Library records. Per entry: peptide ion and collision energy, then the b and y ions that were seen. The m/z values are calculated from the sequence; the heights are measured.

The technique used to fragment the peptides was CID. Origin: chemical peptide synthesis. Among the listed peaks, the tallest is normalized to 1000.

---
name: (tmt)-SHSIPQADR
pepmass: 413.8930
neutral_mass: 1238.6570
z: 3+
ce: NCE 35
mz: [175.119, 227.634, 271.150, 293.651, 327.692, 350.193, 361.183, 376.219, 454.261, 489.242, 533.280, 541.293, 586.294, 654.377]
intensity: [20, 20, 130, 1000, 460, 20, 30, 10, 40, 30, 30, 100, 730, 360]
assignment: ["y1", "b2²⁺", "b3²⁺", "y5²⁺", "b4²⁺", "y6²⁺", "y3", "b5²⁺", "b2", "y4", "b8²⁺", "b3", "y5", "b4"]

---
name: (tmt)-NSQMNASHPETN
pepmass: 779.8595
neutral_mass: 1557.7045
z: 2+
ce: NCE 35
mz: [234.108, 344.213, 460.204, 550.261, 559.304, 597.263, 598.788, 663.309, 684.295, 690.344, 713.833, 755.332, 804.387, 869.375, 875.424, 962.456, 1000.415, 1099.515, 1215.506]
intensity: [20, 10, 410, 150, 50, 60, 30, 400, 110, 50, 320, 40, 70, 20, 150, 280, 10, 1000, 20]
assignment: ["y2", "b1", "y4", "b8²⁺", "b3", "y5", "b9²⁺", "b10²⁺", "y6", "b4", "b11²⁺", "y7", "b5", "y8", "b6", "b7", "y9", "b8", "y11"]

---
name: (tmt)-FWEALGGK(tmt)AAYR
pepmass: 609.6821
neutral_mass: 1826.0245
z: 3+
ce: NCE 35
mz: [175.119, 377.239, 409.219, 419.261, 447.772, 476.282, 480.257, 532.824, 563.318, 568.343, 632.864, 674.395, 692.361, 709.913, 725.904, 745.432, 763.398, 826.964, 837.514, 876.482, 894.536, 933.503, 951.557, 990.525, 1064.641, 1135.678]
intensity: [20, 100, 30, 20, 30, 100, 40, 80, 60, 570, 100, 150, 220, 60, 440, 430, 150, 190, 1000, 50, 20, 20, 50, 10, 10, 10]
assignment: ["y1", "b1", "y3", "y5²⁺", "y6²⁺", "y7²⁺", "y4", "y8²⁺", "b2", "y9²⁺", "y10²⁺", "b8²⁺", "b3", "b9²⁺", "y11²⁺", "b10²⁺", "b4", "b11²⁺", "y5", "b5", "y6", "b6", "y7", "b7", "y8", "y9"]

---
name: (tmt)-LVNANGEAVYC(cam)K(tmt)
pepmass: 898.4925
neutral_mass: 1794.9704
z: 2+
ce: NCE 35
mz: [343.254, 376.276, 442.323, 528.273, 536.306, 556.366, 585.295, 620.813, 627.403, 699.370, 741.446, 798.467, 869.475, 927.510, 998.518, 1055.539, 1097.615, 1169.582, 1240.619, 1260.679, 1354.662, 1420.709, 1453.731]
intensity: [410, 250, 370, 30, 400, 380, 40, 30, 290, 1000, 320, 380, 510, 510, 490, 410, 590, 450, 280, 300, 730, 200, 440]
assignment: ["b1", "y1", "b2", "y7²⁺", "y2", "b3", "y8²⁺", "y9²⁺", "b4", "y3", "b5", "b6", "y5", "b7", "y6", "y7", "b9", "y8", "y9", "b10", "y10", "b11", "y11"]

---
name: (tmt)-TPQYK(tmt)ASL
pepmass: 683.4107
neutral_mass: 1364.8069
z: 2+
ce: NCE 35
mz: [331.218, 518.305, 538.829, 556.329, 574.347, 617.863, 647.429, 719.393, 810.492, 938.551, 1035.604]
intensity: [370, 120, 230, 40, 270, 320, 70, 30, 100, 30, 1000]
assignment: ["b1", "y7²⁺", "b5²⁺", "b3", "b6²⁺", "b7²⁺", "y4", "b4", "y5", "y6", "y7"]

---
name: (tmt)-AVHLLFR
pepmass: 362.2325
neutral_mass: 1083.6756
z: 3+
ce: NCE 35
mz: [175.119, 269.171, 274.681, 301.207, 322.187, 325.713, 343.211, 382.255, 400.276, 435.271, 455.789, 537.335, 548.355, 650.419]
intensity: [40, 1000, 90, 30, 280, 260, 90, 70, 590, 780, 20, 460, 600, 10]
assignment: ["y1", "b3²⁺", "y4²⁺", "b1", "y2", "b4²⁺", "y5²⁺", "b5²⁺", "b2", "y3", "b6²⁺", "b3", "y4", "b4"]

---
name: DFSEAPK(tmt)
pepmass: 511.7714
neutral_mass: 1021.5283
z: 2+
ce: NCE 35
mz: [263.103, 350.135, 376.276, 380.724, 473.328, 479.177, 544.366, 550.214, 647.267, 673.408, 760.440]
intensity: [30, 30, 30, 70, 1000, 90, 230, 630, 10, 40, 50]
assignment: ["b2", "b3", "y1", "y5²⁺", "y2", "b4", "y3", "b5", "b6", "y4", "y5"]

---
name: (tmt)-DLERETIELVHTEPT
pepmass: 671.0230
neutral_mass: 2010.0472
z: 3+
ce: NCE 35
mz: [217.118, 345.197, 543.803, 584.267, 587.324, 608.325, 664.867, 714.401, 782.930, 833.936, 897.975, 1427.794]
intensity: [100, 20, 10, 120, 20, 100, 10, 310, 220, 100, 1000, 30]
assignment: ["y2", "b1", "b7²⁺", "y5", "b3", "b8²⁺", "b9²⁺", "b10²⁺", "b11²⁺", "y14²⁺", "b13²⁺", "b10"]